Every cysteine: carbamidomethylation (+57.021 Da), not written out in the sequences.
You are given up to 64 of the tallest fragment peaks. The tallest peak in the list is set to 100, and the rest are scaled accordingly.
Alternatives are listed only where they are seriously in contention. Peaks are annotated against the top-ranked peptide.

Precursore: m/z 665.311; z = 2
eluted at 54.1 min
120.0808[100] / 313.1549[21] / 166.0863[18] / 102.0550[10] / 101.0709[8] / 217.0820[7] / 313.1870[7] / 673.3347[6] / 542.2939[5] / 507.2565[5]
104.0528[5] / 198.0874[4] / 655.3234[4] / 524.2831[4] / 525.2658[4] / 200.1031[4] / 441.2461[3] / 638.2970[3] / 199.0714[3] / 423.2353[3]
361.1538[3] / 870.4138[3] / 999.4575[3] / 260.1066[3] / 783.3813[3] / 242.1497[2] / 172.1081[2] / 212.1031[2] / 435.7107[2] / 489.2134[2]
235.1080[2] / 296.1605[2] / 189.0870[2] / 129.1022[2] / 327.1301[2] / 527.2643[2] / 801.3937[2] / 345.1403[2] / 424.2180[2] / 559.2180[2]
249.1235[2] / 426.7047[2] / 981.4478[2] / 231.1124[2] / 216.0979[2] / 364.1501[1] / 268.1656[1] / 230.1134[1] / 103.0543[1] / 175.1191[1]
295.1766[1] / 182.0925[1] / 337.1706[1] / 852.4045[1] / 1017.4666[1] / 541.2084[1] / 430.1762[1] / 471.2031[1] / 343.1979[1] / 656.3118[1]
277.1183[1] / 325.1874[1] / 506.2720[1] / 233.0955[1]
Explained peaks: 166.0863 [y1], 313.1549 [y2], 200.1031 [b2], 313.1870 [b3], 441.2461 [b4], 542.2939 [b5], 673.3347 [b6], 801.3937 [b7], 1017.4666 [b9], 182.0925 [b2-H2O], 295.1766 [b3-H2O], 296.1605 [b3-NH3], 423.2353 [b4-H2O], 424.2180 [b4-NH3], 524.2831 [b5-H2O], 525.2658 [b5-NH3], 655.3234 [b6-H2O], 783.3813 [b7-H2O], 870.4138 [b8-H2O], 999.4575 [b9-H2O], 101.0709 [a1], 172.1081 [a2], 656.3118 [precursor-H2O(2+)], 189.0870 [SE-CO internal], 198.0874 [QS-H2O internal], 199.0714 [SE-H2O internal], 212.1031 [QT-H2O internal], 216.0979 [QS internal], 217.0820 [SE internal], 230.1134 [QT internal], 233.0955 [TM internal], 242.1497 [IQ internal], 249.1235 [EF-CO internal], 260.1066 [MQ internal], 277.1183 [EF internal], 325.1874 [IQT-H2O internal], 327.1301 [QSE-H2O internal], 343.1979 [IQT internal], 345.1403 [QSE internal], 361.1538 [QTM internal], 364.1501 [SEF internal], 489.2134 [QTMQ internal], 102.0550 [imm(E)], 104.0528 [imm(M)], 120.0808 [imm(F)]
Sequences that fit: {"QAIQTMQSEFF": "99%"}
PTMs: none
Calculated mass: 1328.6071 Da
Explained intensity: 89%
Bonds covered: 8 of 10
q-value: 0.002
Protein match: Alpha-1-acid glycoprotein 1 (Orm1, Q60590)
Residues: 58-68
Peptide ends: one end was not made by the enzyme

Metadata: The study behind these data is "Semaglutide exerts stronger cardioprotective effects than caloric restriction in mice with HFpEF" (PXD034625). The sample was taken from Mus musculus. Experimental condition: material: blood plasma. The protease used was trypsin. Fragmentation = HCD.